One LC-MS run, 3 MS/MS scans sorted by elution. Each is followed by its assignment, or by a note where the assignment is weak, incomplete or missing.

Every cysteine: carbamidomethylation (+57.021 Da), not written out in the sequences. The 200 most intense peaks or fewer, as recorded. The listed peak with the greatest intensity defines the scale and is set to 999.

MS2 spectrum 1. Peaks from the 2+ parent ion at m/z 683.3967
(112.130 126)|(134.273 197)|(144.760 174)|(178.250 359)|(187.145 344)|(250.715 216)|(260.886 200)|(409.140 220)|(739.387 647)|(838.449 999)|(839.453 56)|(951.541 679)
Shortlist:
1) TLSILVAHDLQR | probable, 90%
PTMs: none
Share of listed intensity explained: 65%
Bond coverage: 3 of 11
Observed mass: 1364.779 Da
Peaks accounted for: 739.387 -> y6, 838.449 -> y7, 951.541 -> y8, 187.145 -> a2, 839.453 -> y7+i

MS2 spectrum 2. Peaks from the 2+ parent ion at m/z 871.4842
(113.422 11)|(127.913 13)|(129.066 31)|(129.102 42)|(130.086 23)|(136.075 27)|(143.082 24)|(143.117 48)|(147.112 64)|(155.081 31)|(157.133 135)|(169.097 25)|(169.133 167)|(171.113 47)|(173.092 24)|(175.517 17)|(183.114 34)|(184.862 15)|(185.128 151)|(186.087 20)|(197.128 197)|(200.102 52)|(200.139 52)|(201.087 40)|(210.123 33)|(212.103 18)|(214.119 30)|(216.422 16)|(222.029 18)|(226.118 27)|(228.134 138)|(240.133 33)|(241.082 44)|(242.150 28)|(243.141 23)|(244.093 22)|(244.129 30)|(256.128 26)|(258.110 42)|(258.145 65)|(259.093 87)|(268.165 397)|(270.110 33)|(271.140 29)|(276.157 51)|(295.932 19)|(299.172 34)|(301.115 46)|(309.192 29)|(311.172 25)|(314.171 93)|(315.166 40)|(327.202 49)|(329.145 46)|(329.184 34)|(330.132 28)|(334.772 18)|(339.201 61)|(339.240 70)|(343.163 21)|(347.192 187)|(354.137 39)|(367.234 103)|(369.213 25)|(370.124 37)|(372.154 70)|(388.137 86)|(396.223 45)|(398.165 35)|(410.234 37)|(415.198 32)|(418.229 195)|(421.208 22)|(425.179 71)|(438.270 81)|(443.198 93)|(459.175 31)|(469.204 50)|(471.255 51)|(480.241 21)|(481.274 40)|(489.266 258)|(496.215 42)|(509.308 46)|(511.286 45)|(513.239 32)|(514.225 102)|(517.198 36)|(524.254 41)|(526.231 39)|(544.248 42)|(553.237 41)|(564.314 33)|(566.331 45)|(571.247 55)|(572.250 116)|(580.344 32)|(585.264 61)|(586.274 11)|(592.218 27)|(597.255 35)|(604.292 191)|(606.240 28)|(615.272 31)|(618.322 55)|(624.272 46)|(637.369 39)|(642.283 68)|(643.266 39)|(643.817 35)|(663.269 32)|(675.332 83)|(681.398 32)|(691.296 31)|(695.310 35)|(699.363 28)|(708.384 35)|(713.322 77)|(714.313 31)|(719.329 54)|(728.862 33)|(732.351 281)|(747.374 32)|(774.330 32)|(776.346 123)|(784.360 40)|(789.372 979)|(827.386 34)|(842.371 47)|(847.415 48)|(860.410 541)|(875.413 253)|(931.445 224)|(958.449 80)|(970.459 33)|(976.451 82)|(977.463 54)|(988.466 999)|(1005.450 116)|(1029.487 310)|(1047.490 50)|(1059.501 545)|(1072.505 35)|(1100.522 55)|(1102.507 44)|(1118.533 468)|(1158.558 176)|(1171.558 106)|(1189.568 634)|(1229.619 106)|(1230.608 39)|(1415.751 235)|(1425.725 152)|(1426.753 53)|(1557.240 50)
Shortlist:
1) QVVPGDTLTLEVEITK | likely, 80%
Observed mass: 1740.954 Da
Peaks accounted for: 147.112 -> y1, 1415.751 -> y13, 708.384 -> y13(2+), 228.134 -> b2, 327.202 -> b3, 481.274 -> b5, 129.102 -> y1-H2O, 130.086 -> y1-NH3, 210.123 -> b2-H2O, 309.192 -> b3-H2O, 200.139 -> a2

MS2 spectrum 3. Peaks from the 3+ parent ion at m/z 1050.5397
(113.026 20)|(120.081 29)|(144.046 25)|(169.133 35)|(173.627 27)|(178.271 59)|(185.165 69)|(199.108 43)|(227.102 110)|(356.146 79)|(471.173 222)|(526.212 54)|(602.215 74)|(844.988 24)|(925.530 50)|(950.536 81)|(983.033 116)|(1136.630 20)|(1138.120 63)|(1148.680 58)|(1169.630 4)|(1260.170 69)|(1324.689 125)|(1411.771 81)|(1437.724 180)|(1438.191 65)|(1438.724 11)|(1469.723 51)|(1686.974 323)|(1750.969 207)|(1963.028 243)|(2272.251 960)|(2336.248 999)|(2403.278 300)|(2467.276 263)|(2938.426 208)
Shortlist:
1) IVPEEDMPYLPDGRPIDIM(+15.99)LNPLGVPSR | possible, 60%
Observed mass: 3148.597 Da
Peaks accounted for: 1750.969 -> y16, 1963.028 -> y18, 2336.248 -> y21, 2467.276 -> y22, 1148.680 -> y11-CH4SO, 1686.974 -> y16-CH4SO, 2272.251 -> y21-CH4SO, 2403.278 -> y22-CH4SO, 185.165 -> a2, 356.146 -> int. PEE, 471.173 -> int. PEED, 602.215 -> int. PEEDM

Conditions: Sample organism: Staphylococcus aureus. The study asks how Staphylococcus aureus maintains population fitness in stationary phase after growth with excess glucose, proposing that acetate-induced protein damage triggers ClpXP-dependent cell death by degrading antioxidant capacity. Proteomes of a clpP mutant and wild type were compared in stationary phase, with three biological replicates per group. 100 µg protein reduced (DTT), alkylated (iodoacetamide), trypsin digested, C18 cleaned; 500 ng on 50 cm PepMap C18 nanoLC, 155 min gradient; Orbitrap Fusion Lumos DDA, HCD, MS1 120k, MS2 30k. Digested with trypsin. MS/MS acquired on Orbitrap Fusion Lumos.